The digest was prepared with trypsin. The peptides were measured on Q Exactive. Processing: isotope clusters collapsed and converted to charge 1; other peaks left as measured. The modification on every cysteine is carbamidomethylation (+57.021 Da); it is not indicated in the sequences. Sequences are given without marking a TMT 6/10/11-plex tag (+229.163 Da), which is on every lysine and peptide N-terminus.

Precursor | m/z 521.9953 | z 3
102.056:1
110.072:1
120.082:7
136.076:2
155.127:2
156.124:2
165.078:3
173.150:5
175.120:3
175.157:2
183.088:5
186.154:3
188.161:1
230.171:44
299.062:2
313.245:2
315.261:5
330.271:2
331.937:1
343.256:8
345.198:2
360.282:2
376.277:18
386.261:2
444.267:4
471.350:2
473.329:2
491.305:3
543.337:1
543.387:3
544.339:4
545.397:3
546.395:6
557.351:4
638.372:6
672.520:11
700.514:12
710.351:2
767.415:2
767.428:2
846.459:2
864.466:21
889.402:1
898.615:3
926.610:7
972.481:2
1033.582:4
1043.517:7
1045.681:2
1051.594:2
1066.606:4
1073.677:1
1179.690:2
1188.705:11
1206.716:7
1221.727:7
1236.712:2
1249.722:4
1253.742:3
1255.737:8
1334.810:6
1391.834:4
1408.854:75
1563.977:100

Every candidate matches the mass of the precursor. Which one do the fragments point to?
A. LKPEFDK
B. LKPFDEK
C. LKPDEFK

A; LKPEFDK. Counting the matched b and y ions gives 11 for A, 7 for B and 7 for C.

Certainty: 99%
Peak labels:
* 102.056 = Imm-E
* 120.082 = Imm-F
* 230.171 = whole tag
* 315.261 = a1+
* 343.256 = b1+
* 376.277 = y1+
* 491.305 = y2+
* 638.372 = y3+
* 672.520 = a2+
* 700.514 = b2+
* 767.415 = y4+
* 846.459 = y5-H2O+
* 864.466 = y5+
* 898.615 = a4+
* 926.610 = b4+
* 1045.681 = a5+
* 1073.677 = b5+
* 1188.705 = b6+
* 1221.727 = y6+
* 1563.977 = precursor+